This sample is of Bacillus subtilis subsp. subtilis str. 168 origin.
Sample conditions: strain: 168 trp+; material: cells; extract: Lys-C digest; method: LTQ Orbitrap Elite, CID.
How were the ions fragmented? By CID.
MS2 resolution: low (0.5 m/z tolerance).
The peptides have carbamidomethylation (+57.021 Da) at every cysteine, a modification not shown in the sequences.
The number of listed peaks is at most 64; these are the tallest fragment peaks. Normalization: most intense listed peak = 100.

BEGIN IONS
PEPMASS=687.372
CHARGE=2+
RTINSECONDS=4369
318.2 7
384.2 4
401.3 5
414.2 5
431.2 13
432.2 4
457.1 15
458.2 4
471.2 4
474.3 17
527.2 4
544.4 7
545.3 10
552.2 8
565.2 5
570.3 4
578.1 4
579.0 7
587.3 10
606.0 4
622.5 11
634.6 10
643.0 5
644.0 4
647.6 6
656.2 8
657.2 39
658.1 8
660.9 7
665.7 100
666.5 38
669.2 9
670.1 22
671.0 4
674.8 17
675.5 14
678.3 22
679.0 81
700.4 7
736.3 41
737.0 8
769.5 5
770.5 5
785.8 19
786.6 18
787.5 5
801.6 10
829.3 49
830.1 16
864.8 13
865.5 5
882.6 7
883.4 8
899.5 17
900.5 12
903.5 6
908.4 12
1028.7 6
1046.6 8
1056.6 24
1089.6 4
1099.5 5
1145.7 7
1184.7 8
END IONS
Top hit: [Carbamyl]-SNTELELLRQK (low, 55%); or SNTELELLRQK[Carbamyl] (very low, 15%)
Too few site-determining ions to place the modification firmly.
Fragment annotation under the best match: y3 +RQK = 431.2; y4 +L = 544.4; y5 +L = 657.2; y7 +LE = 899.5; y8 +E = 1028.7; y10²⁺ +NT = 622.5; b9 = 1099.5; y3-NH3 = 414.2; y6-NH3 = 769.5; y7-NH3 = 882.6; b4-H2O = 457.1; b5-H2O = 570.3; b6-NH3 = 700.4; a3 = 318.2; parent-H2O²⁺ = 678.3; y3+i = 432.2; y5+i = 658.1; y7+i = 900.5